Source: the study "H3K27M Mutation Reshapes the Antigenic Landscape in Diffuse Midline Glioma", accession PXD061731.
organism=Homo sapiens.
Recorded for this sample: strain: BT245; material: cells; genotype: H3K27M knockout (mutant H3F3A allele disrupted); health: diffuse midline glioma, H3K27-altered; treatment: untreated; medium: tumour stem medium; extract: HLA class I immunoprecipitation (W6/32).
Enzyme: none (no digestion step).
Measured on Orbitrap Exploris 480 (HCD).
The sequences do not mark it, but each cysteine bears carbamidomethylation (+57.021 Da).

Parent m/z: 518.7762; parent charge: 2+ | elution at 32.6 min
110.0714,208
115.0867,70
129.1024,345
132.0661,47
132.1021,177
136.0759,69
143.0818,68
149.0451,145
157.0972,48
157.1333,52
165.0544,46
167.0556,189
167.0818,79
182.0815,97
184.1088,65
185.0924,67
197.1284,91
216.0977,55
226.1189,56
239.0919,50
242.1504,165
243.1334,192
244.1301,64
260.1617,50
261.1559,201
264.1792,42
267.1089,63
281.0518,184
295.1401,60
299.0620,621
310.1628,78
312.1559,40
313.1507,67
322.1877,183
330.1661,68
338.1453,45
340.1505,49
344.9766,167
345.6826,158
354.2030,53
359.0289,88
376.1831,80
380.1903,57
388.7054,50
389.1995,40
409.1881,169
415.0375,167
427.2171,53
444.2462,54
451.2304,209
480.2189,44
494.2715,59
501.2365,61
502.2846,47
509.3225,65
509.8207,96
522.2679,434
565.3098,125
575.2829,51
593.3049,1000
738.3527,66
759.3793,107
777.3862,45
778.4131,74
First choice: ALHEAAPSQL (0.99)
Formula: C45H73N13O15; Theoretical neutral mass: 1035.5349 Da; Precursor error: +2.8 ppm; Matched intensity: 52%; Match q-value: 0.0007; From protein: Uncharacterized protein C1orf198 (C1orf198, Q9H425); Measured neutral mass: 1035.538 Da
Marked peaks: imm H (110.07) | int AA-CO (115.09) | y1 (132.10) | int AA (143.08) | int PS-CO (157.10) | a2 (157.13) | int PS-H2O (167.08) | int PS (185.09) | int SQ (216.10) | y2-H2O (242.15) | y2-NH3 (243.13) | y2 (260.16) | int HE (267.11) | int PSQ-H2O (295.14) | int PSQ (313.15) | b3 (322.19) | y3-NH3 (330.17) | int HEA (338.15) | b7 2+ (345.68) | b8-H2O 2+ (380.19) | b8 2+ (389.20) | y4-NH3 (427.22) | y4 (444.25) | b4 (451.23) | a5 (494.27) | b5 (522.27) | a6 (565.31) | b6 (593.30) | b8-H2O (759.38) | b8 (777.39)